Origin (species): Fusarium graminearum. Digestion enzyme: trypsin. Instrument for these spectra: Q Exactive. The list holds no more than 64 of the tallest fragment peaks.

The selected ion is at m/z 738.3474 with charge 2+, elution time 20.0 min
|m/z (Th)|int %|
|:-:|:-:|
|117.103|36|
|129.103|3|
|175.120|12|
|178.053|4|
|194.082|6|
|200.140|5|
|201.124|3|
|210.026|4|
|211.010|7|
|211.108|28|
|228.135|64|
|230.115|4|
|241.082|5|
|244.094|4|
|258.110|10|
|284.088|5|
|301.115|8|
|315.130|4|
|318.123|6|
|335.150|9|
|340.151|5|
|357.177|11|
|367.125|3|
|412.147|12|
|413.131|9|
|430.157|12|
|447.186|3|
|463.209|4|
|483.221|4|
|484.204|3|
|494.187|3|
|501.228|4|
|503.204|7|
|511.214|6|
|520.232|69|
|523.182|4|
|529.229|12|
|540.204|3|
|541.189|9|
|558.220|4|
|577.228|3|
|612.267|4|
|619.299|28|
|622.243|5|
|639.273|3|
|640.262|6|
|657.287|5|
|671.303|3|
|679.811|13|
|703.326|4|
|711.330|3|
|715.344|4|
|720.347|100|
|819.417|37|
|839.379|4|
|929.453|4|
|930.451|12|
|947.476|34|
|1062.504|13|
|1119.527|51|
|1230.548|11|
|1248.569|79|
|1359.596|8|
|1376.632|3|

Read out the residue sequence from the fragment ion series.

The uncharged mass of the precursor at m/z 738.3474 (2+) is 1474.680 Da.

Series: y; read from: C-terminus; start: water plus a proton (19.018):
y1 175.120: +156.102 = R
y2 335.150: +160.030 = C(+57.02)
y3 463.209: +128.059 = Q
y4 520.232: +57.023 = G
y5 619.299: +99.067 = V
y6 720.347: +101.048 = T
y7 819.417: +99.070 = V
y8 947.476: +128.059 = Q
y9 1062.504: +115.028 = D
y10 1119.527: +57.023 = G
y11 1248.569: +129.042 = E
y12 1376.632: +128.063 = Q
Gap between the last y ion and the whole peptide (MH+): 99.06 = V

Beginning at a proton (1.007), read the b ions from the N-terminus:
b2 228.135: +227.128 = a gap that could be A + R, or L/I + N, or Q + V
b3 357.177: +129.042 = E
b5 529.229: +172.052 = a gap that could be D + G
b6 657.287: +128.058 = Q

The matched peptide is VQEGDQVTVGQC[+57.0215]R, calculated mass 1474.683 Da.

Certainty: confident
Peak assignments: 175.120 y1, 200.140 a2, 201.124 internal-VT, 211.108 b2-17, 228.135 b2, 230.115 internal-QE-28, 244.094 internal-DQ, 258.110 internal-QE, 301.115 internal-GDQ, 315.130 internal-QEG, 318.123 y2-17, 335.150 y2, 340.151 b3-17, 357.177 b3, 430.157 internal-QEGD, 463.209 y3, 501.228 a5, 503.204 y4-17, 511.214 b5-18, 520.232 y4, 529.229 b5, 619.299 y5, 639.273 b6-18, 640.262 b6-17, 657.287 b6, 679.811 y12-18^2+, 703.326 y6-17, 720.347 y6, 819.417 y7, 930.451 y8-17, 947.476 y8, 1062.504 y9, 1119.527 y10, 1230.548 y11-18, 1248.569 y11, 1359.596 y12-17, 1376.632 y12